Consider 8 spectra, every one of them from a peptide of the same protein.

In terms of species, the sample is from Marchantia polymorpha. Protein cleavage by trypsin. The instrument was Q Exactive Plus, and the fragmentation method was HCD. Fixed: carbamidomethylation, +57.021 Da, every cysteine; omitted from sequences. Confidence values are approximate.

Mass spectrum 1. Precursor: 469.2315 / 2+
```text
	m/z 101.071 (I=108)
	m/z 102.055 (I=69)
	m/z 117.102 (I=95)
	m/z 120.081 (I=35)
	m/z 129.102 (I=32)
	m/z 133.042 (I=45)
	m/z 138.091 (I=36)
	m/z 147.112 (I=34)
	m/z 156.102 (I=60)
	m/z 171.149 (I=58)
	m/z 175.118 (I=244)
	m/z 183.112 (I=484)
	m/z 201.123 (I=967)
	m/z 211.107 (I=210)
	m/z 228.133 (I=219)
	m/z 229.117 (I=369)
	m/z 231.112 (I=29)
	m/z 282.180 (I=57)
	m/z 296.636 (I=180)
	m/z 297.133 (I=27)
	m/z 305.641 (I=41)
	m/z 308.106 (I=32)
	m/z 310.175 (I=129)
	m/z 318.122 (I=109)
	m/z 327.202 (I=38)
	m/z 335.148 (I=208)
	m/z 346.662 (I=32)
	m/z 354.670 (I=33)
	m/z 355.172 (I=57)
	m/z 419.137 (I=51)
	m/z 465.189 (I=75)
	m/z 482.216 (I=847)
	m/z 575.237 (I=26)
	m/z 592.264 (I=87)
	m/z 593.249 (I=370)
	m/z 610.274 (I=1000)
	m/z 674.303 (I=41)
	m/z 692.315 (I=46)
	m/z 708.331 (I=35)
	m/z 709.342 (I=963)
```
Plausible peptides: {"EVVQFCR": "99%"}
Ion assignments: 175.118 [y1], 335.148 [y2], 482.216 [y3], 610.274 [y4], 305.641 [y4 2+], 709.342 [y5], 355.172 [y5 2+], 229.117 [b2], 318.122 [y2-NH3], 465.189 [y3-NH3], 592.264 [y4-H2O], 593.249 [y4-NH3], 692.315 [y5-NH3], 346.662 [y5-NH3 2+], 211.107 [b2-H2O], 310.175 [b3-H2O], 102.055 [a1], 201.123 [a2], 228.133 [int VQ], 308.106 [int FC], 327.202 [int VVQ], 101.071 [immonium Q], 120.081 [immonium F], 133.042 [immonium C(cam)]

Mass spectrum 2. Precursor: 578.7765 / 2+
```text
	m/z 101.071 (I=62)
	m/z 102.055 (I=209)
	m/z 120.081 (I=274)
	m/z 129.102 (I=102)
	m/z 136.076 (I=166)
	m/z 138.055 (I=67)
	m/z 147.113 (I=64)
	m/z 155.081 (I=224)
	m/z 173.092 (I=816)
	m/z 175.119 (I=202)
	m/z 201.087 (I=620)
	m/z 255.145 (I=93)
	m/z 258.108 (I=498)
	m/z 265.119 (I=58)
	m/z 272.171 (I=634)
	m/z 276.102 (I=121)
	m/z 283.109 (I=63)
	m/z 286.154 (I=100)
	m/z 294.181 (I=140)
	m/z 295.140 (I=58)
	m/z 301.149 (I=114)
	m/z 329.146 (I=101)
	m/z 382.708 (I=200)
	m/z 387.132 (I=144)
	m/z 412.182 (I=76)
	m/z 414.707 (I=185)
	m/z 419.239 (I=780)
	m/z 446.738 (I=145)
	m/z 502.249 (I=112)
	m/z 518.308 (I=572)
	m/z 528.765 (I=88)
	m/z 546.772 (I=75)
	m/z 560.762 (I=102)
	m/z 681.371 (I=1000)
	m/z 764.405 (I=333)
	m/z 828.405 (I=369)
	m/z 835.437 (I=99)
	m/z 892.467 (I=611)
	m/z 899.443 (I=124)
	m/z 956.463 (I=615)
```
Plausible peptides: {"AEGAM[Oxidation]YVFPR": "99%"}
Ion assignments: 175.119 [y1], 272.171 [y2], 419.239 [y3], 518.308 [y4], 681.371 [y5], 828.405 [y6], 414.707 [y6 2+], 899.443 [y7], 956.463 [y8], 201.087 [b2], 258.108 [b3], 329.146 [b4], 255.145 [y2-NH3], 764.405 [y6-CH4SO], 382.708 [y6-CH4SO 2+], 892.467 [y8-CH4SO], 412.182 [b5-CH4SO], 173.092 [a2], 301.149 [a4], 546.772 [p-CH4SO 2+], 276.102 [int GAM[Oxidation]], 102.055 [immonium E], 120.081 [immonium F], 136.076 [immonium Y]

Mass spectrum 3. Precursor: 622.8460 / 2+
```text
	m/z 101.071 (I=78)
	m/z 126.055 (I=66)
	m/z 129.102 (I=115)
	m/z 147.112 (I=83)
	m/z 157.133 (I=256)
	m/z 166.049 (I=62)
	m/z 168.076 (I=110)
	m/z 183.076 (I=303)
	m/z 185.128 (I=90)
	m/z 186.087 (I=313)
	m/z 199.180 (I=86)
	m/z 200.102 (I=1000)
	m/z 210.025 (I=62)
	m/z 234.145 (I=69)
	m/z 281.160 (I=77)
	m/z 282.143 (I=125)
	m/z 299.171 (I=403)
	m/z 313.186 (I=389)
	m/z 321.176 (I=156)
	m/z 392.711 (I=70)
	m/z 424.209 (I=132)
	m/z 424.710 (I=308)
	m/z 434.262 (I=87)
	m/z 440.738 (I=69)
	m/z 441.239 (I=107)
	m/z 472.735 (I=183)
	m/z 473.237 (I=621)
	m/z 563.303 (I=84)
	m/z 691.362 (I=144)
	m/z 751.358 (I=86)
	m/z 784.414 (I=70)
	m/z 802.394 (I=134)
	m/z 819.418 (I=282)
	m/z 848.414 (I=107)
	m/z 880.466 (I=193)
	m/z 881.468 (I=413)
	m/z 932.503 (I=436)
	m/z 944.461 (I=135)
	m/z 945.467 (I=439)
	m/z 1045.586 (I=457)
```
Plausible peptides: {"AQLLQQELSSK": "99%"}
Ion assignments: 147.112 [y1], 234.145 [y2], 321.176 [y3], 434.262 [y4], 563.303 [y5], 691.362 [y6], 819.418 [y7], 932.503 [y8], 1045.586 [y9], 200.102 [b2], 313.186 [b3], 129.102 [y1-H2O], 802.394 [y7-NH3], 183.076 [b2-NH3], 101.071 [immonium Q]

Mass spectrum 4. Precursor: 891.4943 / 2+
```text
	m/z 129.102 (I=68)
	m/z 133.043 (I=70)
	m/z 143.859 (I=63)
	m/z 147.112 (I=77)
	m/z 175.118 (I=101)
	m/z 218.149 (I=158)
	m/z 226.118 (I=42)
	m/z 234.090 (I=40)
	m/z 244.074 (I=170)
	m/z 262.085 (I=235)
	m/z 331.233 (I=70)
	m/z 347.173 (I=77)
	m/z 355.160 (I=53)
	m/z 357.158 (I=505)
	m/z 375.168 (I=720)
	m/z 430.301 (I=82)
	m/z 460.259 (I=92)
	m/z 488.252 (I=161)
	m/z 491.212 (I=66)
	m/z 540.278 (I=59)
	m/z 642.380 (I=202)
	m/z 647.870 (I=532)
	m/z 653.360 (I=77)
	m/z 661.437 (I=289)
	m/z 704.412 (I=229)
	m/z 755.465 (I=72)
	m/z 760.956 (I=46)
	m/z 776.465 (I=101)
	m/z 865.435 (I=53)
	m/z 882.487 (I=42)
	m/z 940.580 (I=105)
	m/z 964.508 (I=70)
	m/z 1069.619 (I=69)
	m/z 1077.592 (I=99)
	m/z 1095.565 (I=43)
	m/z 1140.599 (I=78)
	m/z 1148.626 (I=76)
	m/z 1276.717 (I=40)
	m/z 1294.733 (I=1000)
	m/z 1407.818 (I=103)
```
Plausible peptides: {"CTILPQEGKLPDVIAK": "99%"}
Ion assignments: 147.112 [y1], 218.149 [y2], 331.233 [y3], 430.301 [y4], 642.380 [y6], 755.465 [y7], 940.580 [y9], 1069.619 [y10], 1294.733 [y12], 647.870 [y12 2+], 1407.818 [y13], 704.412 [y13 2+], 760.956 [y14 2+], 262.085 [b2], 375.168 [b3], 488.252 [b4], 1140.599 [b10], 129.102 [y1-H2O], 1276.717 [y12-H2O], 244.074 [b2-H2O], 357.158 [b3-H2O], 133.043 [a1], 234.090 [a2], 347.173 [a3], 460.259 [a4], 882.487 [p-H2O 2+], 226.118 [int PQ], 355.160 [int PQE], 540.278 [int PQEGK], 653.360 [int PQEGKL]

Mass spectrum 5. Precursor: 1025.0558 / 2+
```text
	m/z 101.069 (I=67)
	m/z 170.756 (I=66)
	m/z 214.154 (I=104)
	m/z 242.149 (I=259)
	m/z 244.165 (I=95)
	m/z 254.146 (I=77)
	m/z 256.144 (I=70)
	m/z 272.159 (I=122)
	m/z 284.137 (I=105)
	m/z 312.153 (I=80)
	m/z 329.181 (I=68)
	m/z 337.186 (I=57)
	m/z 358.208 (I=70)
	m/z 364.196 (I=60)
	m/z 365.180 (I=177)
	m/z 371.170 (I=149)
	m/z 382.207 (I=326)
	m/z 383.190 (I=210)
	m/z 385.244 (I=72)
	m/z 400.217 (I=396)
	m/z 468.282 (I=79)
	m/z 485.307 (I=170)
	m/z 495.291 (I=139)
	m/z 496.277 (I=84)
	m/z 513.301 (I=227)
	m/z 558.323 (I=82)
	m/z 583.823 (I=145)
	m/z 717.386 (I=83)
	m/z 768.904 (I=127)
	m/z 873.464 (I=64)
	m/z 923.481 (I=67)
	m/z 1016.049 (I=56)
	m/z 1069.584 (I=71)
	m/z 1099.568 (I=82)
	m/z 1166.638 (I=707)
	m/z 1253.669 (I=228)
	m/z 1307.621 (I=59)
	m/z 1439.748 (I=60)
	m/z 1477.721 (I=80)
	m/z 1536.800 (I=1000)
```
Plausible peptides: {"QLSALPWSPPVSIDSINPK": "99%"}
Ion assignments: 244.165 [y2], 358.208 [y3], 558.323 [y5], 873.464 [y8], 1069.584 [y10], 1166.638 [y11], 583.823 [y11 2+], 1253.669 [y12], 1439.748 [y13], 1536.800 [y14], 768.904 [y14 2+], 242.149 [b2], 329.181 [b3], 400.217 [b4], 513.301 [b5], 312.153 [b3-NH3], 382.207 [b4-H2O], 383.190 [b4-NH3], 495.291 [b5-H2O], 496.277 [b5-NH3], 101.069 [a1], 214.154 [a2], 485.307 [a5], 1016.049 [p-H2O 2+], 256.144 [int PW-CO], 272.159 [int LSA], 284.137 [int PW], 371.170 [int PWS], 385.244 [int LSAL]

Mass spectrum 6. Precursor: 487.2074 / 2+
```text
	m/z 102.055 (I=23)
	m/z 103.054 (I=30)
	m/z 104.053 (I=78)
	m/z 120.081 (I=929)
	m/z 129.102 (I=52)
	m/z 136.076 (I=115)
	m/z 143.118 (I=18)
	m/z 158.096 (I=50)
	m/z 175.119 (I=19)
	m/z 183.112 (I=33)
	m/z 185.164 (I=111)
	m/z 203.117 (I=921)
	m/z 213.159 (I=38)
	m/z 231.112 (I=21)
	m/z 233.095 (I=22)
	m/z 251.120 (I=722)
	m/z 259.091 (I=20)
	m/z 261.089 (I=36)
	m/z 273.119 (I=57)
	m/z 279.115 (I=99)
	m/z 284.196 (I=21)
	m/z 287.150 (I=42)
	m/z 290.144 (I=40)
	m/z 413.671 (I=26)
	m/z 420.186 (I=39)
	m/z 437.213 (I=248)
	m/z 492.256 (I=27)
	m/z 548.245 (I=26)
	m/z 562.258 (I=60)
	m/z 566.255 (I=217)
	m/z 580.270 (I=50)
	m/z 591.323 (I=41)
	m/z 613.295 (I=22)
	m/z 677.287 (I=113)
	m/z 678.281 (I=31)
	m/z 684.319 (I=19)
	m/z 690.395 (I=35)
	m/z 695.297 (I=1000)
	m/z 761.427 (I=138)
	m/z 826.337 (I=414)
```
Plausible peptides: {"FMEEFRD": "99%"}
Ion assignments: 290.144 [y2], 437.213 [y3], 566.255 [y4], 695.297 [y5], 826.337 [y6], 413.671 [y6 2+], 279.115 [b2], 273.119 [y2-NH3], 420.186 [y3-NH3], 548.245 [y4-H2O], 677.287 [y5-H2O], 251.120 [a2], 233.095 [int ME-CO], 259.091 [int EE], 261.089 [int ME], 562.258 [int EEFR], 102.055 [immonium E], 104.053 [immonium M], 120.081 [immonium F]

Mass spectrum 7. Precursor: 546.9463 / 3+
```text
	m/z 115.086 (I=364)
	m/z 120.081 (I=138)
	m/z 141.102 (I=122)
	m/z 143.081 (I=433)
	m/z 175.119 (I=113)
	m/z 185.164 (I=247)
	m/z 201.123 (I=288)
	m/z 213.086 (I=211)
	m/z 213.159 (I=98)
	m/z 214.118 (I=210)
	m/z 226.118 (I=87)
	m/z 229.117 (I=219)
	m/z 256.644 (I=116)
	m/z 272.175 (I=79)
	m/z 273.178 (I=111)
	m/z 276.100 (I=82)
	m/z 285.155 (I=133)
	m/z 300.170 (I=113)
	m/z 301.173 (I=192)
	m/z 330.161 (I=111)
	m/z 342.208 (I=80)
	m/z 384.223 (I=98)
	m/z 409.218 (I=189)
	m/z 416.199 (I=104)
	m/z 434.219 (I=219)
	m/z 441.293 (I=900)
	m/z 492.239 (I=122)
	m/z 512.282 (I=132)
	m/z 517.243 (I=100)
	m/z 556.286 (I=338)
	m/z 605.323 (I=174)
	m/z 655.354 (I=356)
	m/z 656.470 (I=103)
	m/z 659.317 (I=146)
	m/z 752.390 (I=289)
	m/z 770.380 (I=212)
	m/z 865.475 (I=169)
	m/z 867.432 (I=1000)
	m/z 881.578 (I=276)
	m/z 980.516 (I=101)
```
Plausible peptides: {"AAAAVQM[Oxidation]LPDVFYAR": "99%"}
Ion assignments: 175.119 [y1], 409.218 [y3], 556.286 [y4], 655.354 [y5], 770.380 [y6], 867.432 [y7], 434.219 [y7 2+], 980.516 [y8], 143.081 [b2], 214.118 [b3], 285.155 [b4], 384.223 [b5], 512.282 [b6], 659.317 [b7], 115.086 [a2], 213.086 [int PD], 276.100 [int QM[Oxidation]], 120.081 [immonium F]

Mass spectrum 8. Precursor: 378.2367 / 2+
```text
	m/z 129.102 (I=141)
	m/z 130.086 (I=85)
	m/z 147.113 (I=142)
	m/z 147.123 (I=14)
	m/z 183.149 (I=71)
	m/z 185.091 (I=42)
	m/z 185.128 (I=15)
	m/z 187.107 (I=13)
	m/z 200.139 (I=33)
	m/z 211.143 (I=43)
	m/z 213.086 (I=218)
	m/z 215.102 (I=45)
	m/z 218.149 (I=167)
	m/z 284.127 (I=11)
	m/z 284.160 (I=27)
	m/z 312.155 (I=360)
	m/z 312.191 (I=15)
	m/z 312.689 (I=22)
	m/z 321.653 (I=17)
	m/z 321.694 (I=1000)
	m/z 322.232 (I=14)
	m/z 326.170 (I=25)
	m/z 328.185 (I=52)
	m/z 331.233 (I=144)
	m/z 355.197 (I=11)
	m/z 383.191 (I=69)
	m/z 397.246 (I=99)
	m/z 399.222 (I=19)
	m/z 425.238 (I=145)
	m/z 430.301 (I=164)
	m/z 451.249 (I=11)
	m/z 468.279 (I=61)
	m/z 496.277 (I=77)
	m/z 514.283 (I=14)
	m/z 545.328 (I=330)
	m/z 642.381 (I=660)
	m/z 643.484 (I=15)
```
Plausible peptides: {"LPDVIAK": "99%"}
Ion assignments: 147.113 [y1], 218.149 [y2], 331.233 [y3], 430.301 [y4], 545.328 [y5], 642.381 [y6], 321.694 [y6 2+], 211.143 [b2], 326.170 [b3], 425.238 [b4], 129.102 [y1-H2O], 130.086 [y1-NH3], 200.139 [y2-H2O], 312.689 [y6-H2O 2+], 183.149 [a2], 397.246 [a4], 185.091 [int PD-CO], 185.128 [int IA], 187.107 [int DV-CO], 213.086 [int PD], 215.102 [int DV], 312.155 [int PDV], 328.185 [int DVI], 399.222 [int DVIA], 496.277 [int PDVIA]

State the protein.
alanine transaminase (AXG93_4620s2190, A0A176VX62).

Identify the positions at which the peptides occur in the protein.
QLSALPWSPPVSIDSINPK (44-62), AQLLQQELSSK (78-88), EVVQFCR (292-298), AEGAMYVFPR (442-451), AAAAVQMLPDVFYAR (461-475), CTILPQEGKLPDVIAK (502-517), LPDVIAK (511-517), FMEEFRD (525-531).

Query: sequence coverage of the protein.
Sequence coverage: 85/531 residues, 16%.